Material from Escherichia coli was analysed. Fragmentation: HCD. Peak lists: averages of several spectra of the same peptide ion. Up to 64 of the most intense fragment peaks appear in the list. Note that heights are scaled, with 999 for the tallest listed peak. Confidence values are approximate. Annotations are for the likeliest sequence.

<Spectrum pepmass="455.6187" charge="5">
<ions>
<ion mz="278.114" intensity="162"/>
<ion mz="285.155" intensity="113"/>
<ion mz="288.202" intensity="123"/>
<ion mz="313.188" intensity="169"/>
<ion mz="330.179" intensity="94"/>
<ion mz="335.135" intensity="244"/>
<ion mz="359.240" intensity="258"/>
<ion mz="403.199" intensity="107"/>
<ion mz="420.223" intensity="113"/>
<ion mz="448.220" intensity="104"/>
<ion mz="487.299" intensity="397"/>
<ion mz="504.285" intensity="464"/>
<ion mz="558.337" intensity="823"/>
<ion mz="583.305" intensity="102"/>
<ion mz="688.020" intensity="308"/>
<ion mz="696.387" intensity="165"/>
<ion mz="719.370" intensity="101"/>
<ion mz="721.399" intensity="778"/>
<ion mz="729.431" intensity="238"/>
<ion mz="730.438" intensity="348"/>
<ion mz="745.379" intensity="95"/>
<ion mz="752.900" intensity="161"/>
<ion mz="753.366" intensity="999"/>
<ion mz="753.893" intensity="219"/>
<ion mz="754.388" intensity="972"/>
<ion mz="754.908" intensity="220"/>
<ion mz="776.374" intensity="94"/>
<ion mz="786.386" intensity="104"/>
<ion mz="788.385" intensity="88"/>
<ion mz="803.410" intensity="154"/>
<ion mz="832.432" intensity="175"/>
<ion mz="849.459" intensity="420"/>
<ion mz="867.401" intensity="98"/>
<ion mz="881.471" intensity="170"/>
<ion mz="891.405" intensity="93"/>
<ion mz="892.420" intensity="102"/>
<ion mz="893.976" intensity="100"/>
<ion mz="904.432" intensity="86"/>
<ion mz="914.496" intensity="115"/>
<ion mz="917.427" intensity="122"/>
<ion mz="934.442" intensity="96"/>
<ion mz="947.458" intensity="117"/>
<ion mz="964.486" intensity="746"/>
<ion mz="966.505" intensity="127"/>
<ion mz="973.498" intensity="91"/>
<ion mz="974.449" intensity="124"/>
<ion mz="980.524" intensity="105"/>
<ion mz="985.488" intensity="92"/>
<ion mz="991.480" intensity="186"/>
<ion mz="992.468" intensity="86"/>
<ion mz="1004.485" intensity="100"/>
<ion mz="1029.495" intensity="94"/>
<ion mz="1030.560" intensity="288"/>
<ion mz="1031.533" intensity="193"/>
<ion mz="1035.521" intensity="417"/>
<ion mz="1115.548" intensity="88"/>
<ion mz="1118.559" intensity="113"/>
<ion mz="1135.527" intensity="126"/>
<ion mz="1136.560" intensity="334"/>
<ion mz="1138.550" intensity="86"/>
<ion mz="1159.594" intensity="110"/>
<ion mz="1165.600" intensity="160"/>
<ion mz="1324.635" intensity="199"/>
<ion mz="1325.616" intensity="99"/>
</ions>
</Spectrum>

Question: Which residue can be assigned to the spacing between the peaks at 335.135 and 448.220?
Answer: Gap 113.085: leucine or isoleucine (L/I), residue mass 113.084.

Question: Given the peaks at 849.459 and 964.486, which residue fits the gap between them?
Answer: The interval measures 115.027 and matches aspartate (D), residue mass 115.027.

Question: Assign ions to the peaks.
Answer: 558.34: y5+, 721.40: y6+, 964.49: y8+, 849.46: y7+, 1035.52: y9+, 487.30: y4+, 1136.56: y10+, 359.24: y3+, 335.14: b3+, 991.48: b9+, 832.43: y7-NH3+, 313.19: internal QAL, 278.11: b2+, 803.41: b7+, 974.45: b9-NH3+, 288.20: y2+, 917.43: b8-NH3+, 947.46: y8-NH3+, 285.16: internal NGI, 1118.56: y10-H2O+, 420.22: a4+, 786.39: b7-NH3+, 448.22: b4+, 934.44: b8+, 992.47: b9+ M+1

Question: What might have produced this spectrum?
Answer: YNGILNQMGM[+15.9949]TADQYAQALR (probable, 85%); else YNGILNQM[+15.9949]GMTADQYAQALR (outside chance, 15%)

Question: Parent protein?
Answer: Periplasmic chaperone PpiD (ppiD, P0ADY1), residues 138 to 157.

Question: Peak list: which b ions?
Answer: b2, b3, b4, b7, b8 and b9.

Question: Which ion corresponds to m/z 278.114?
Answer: The signal at m/z 278.114 is annotated b2+: the first 2 residues (YN), charge 1+.

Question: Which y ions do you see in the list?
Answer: y2, y3, y4, y5, y6, y7, y8, y9 and y10.